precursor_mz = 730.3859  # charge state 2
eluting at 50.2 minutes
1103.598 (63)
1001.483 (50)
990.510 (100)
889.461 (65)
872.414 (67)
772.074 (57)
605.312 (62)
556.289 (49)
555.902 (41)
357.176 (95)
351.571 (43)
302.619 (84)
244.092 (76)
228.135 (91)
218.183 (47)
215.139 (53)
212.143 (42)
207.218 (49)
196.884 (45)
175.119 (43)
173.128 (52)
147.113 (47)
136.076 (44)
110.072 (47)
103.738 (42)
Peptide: LNELTANVSELEK
How sure: secure
Modified residues: none
Molecular formula: C62H106N16O24
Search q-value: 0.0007
Source protein: MICOS complex subunit MIC60 (ASPBRDRAFT_75860, A0A1L9UHW4)
Organism: Aspergillus brasiliensis
Residues the ladder does not order: L1-N2, A6-V8, S9-E12
Assigned peaks:
147.113: y_1
605.312: y_5
889.461: y_8
990.510: y_9
1103.598: y_10
228.135: b_2
357.176: b_3

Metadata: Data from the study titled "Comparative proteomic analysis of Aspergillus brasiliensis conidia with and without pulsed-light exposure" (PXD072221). The sample was obtained from Aspergillus brasiliensis CBS 101740. Experimental condition: strain: CBS 101740; material: conidia; treatment: pulsed light; dose: 1.24 J/cm2. Protein cleavage by trypsin. Which instrument? Q Exactive HF.